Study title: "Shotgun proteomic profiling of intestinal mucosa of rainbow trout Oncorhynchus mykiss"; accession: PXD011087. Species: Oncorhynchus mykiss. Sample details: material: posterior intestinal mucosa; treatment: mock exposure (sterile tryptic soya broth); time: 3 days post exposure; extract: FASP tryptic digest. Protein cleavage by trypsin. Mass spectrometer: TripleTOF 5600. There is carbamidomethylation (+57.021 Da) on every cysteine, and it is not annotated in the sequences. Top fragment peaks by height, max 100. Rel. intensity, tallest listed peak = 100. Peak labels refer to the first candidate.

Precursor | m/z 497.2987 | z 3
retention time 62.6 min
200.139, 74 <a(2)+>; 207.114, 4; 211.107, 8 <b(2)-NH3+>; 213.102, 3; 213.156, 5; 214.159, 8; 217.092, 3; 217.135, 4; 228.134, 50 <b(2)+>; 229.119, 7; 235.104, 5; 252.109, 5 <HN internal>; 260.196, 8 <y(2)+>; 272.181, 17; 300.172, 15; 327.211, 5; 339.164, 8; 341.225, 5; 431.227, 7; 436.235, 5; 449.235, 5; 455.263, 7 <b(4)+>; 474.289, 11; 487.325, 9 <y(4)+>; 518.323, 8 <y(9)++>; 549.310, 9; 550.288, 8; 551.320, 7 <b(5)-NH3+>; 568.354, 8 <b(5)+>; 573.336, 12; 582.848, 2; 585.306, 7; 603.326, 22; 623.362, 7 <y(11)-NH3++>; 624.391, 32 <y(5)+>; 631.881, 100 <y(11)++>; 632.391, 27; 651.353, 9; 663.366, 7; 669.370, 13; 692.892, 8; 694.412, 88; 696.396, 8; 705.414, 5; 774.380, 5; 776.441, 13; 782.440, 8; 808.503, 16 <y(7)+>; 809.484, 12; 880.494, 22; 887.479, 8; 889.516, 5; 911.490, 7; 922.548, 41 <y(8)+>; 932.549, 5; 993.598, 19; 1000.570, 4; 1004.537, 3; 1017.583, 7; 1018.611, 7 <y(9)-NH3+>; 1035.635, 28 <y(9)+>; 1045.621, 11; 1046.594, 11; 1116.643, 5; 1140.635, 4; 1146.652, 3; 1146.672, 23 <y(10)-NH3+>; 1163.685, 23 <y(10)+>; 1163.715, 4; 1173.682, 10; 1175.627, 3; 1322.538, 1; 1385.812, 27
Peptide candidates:
1. NLVQLNLAHNILK [0.99]
Molecular formula: C67H116N20O18
Matched intensity: 46%
Bonds covered: 8 of 12
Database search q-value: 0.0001
Observed mass: 1488.874 Da
Stretches of unproven order: N1-L2, L7-A8, N10-I11, L12-K13